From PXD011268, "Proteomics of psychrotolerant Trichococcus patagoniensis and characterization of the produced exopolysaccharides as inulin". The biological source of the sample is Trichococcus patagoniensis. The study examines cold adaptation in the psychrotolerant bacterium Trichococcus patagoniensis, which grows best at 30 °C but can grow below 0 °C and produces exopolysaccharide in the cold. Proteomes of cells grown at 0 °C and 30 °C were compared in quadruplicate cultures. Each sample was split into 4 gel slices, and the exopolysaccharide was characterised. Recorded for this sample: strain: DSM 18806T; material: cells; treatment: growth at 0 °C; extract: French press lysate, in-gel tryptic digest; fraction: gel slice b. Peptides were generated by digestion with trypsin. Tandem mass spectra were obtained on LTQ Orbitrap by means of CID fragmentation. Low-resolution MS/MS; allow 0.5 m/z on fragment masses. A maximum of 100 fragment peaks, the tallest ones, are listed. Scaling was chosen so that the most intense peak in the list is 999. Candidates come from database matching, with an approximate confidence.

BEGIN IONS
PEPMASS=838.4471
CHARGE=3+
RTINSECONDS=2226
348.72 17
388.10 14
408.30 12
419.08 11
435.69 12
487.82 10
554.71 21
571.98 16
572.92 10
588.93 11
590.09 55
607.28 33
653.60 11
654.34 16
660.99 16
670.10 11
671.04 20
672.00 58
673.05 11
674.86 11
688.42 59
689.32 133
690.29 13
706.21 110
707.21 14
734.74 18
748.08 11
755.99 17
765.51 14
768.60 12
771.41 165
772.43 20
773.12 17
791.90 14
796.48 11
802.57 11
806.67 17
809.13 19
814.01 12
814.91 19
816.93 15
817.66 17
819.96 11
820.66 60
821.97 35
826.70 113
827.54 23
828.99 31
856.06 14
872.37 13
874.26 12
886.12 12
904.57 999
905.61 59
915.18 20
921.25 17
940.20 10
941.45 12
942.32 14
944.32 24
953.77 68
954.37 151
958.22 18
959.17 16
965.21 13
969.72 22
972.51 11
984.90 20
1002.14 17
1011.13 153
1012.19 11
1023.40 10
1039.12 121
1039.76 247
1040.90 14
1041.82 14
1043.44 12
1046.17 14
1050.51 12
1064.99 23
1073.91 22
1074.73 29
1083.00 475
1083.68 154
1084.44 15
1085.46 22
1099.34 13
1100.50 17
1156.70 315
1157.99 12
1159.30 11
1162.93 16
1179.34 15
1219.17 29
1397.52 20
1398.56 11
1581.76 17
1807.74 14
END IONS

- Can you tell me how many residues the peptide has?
  Number of residues: 23.

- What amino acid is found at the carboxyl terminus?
  R = arginine.

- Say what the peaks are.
  1085.46 (y(9)) | 1397.52 (y(12)) | 904.57 (y(16)++) | 954.37 (y(17)++) | 1011.13 (y(18)++) | 1039.76 (y(19)++) | 1083.00 (y(20)++) | 1156.70 (y(21)++) | 771.41 (y(21)+++) | 607.28 (b(6)) | 706.21 (b(7)) | 828.99 (b(16)++) | 1064.99 (b(20)++) | 590.09 (b(6)-NH3) | 688.42 (b(7)-H2O) | 689.32 (b(7)-NH3) | 690.29 (b(7)-NH3 13C) | 707.21 (b(7) 13C) | 1398.56 (y(12) 13C)

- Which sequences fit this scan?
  {"SNFSGNVPEAIAIQDIKTENLPR": "99%"}